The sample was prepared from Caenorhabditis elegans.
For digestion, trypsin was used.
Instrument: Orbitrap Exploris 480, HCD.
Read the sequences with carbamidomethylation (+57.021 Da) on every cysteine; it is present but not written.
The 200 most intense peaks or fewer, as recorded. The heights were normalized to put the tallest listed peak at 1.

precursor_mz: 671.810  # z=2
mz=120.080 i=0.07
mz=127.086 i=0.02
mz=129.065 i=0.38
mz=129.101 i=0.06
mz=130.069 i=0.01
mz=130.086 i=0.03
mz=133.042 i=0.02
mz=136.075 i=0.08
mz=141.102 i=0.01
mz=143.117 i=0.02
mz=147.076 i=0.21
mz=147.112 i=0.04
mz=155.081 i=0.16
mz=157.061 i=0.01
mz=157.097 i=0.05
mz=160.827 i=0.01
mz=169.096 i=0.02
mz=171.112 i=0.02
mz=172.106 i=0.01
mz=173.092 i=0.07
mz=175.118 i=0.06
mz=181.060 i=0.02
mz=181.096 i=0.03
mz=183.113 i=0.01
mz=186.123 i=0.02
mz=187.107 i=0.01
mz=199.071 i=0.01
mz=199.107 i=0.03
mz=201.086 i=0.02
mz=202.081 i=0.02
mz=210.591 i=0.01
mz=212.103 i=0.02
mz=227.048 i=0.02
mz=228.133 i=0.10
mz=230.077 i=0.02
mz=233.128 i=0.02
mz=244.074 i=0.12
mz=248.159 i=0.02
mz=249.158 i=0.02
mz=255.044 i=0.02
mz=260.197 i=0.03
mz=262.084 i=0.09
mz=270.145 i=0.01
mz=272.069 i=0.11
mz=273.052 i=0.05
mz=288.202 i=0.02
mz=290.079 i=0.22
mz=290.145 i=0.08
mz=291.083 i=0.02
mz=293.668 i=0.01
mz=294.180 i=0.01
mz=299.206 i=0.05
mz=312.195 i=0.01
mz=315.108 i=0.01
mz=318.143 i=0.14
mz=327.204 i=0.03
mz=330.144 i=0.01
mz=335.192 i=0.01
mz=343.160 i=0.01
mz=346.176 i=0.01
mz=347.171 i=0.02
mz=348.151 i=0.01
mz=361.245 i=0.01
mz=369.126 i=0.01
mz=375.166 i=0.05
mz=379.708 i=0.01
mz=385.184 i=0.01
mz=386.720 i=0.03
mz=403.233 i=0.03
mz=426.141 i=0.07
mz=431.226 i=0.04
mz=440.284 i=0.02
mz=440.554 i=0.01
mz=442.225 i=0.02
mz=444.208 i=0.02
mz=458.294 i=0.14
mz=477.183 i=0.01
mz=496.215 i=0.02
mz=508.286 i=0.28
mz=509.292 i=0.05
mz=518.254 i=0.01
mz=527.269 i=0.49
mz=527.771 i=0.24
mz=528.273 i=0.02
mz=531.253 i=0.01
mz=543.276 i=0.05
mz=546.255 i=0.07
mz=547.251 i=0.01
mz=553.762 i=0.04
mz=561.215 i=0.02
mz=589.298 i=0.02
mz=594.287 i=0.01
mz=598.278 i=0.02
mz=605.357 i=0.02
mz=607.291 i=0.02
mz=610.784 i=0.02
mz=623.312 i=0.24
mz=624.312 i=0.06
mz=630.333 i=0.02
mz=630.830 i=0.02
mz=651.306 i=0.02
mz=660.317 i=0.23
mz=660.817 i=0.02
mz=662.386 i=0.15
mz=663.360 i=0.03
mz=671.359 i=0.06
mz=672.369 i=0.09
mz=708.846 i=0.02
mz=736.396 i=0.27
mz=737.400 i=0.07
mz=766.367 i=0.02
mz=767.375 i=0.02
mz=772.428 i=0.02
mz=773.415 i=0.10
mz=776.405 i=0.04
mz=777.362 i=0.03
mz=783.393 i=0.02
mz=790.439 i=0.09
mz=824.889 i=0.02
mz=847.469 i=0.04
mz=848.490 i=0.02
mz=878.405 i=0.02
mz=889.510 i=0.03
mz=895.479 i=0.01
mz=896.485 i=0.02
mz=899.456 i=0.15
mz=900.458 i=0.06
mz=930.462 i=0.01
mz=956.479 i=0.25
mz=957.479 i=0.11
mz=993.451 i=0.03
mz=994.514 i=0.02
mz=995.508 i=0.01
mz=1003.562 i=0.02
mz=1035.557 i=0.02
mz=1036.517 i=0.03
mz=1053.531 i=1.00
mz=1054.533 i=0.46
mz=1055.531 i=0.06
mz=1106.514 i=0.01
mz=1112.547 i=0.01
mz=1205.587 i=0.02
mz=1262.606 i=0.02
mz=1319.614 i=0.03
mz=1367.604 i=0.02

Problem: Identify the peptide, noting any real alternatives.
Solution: ECPGYIDGYLR (99%)

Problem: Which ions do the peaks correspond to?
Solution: 127.086 int. PG-CO, 133.042 imm C(cam), 136.075 imm Y, 155.081 int. PG, 175.118 y1, 262.084 a2, 272.069 b2-H2O, 288.202 y2, 290.079 b2, 291.083 b2 isotope, 315.108 int. CPG, 318.143 int. PGY, 426.141 b4-H2O, 431.226 int. PGYI, 508.286 y4, 509.292 y4 isotope, 527.269 y9 2+, 527.771 y9 2+ isotope, 528.273 y9 2+ 2nd isotope, 546.255 int. PGYID, 598.278 y10-H2O 2+, 607.291 y10 2+, 623.312 y5, 624.312 y5 isotope, 736.396 y6, 737.400 y6 isotope, 899.456 y7, 900.458 y7 isotope, 956.479 y8, 957.479 y8 isotope, 1053.531 y9, 1054.533 y9 isotope, 1055.531 y9 2nd isotope

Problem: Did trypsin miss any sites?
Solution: No missed sites.